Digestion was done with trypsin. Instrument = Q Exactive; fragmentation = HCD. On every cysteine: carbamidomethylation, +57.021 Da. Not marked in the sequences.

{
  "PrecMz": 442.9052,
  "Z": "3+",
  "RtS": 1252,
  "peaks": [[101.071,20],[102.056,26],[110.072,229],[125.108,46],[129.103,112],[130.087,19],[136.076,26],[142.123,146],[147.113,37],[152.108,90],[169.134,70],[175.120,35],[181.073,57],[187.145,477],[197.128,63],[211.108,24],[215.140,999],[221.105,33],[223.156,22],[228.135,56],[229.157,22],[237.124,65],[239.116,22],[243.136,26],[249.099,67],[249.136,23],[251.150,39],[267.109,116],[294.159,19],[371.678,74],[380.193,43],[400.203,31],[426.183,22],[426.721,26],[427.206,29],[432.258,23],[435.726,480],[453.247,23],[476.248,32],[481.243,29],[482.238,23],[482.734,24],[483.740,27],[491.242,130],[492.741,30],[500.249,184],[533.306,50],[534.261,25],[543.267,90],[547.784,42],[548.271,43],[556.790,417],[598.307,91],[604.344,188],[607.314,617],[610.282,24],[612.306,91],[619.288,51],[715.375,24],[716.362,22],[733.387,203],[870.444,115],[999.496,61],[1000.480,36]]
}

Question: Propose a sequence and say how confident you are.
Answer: LTLEHEATREK
Probability correct: 99%

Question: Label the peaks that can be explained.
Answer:
* 102.056 = immonium E
* 110.072 = immonium H
* 129.103 = y(1)-H2O
* 130.087 = y(1)-NH3
* 147.113 = y(1)
* 187.145 = a(2)
* 197.128 = b(2)-H2O
* 215.140 = b(2)
* 239.116 = int(EH-CO)
* 243.136 = int(LE)
* 249.099 = int(EH-H2O)
* 267.109 = int(EH)
* 294.159 = y(5)-NH3^2+
* 380.193 = int(LEH)
* 426.721 = y(7)-H2O^2+
* 432.258 = y(3)
* 435.726 = y(7)^2+
* 481.243 = int(TLEH)
* 491.242 = y(8)-H2O^2+
* 500.249 = y(8)^2+
* 533.306 = y(4)
* 547.784 = y(9)-H2O^2+
* 548.271 = y(9)-NH3^2+
* 556.790 = y(9)^2+
* 598.307 = y(10)-H2O^2+
* 604.344 = y(5)
* 607.314 = y(10)^2+
* 715.375 = y(6)-H2O
* 716.362 = y(6)-NH3
* 733.387 = y(6)
* 870.444 = y(7)
* 999.496 = y(8)

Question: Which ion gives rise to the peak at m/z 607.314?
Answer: mz=607.314; ion=y(10)^2+; description=the last 10 residues (TLEHEATREK), charge 2+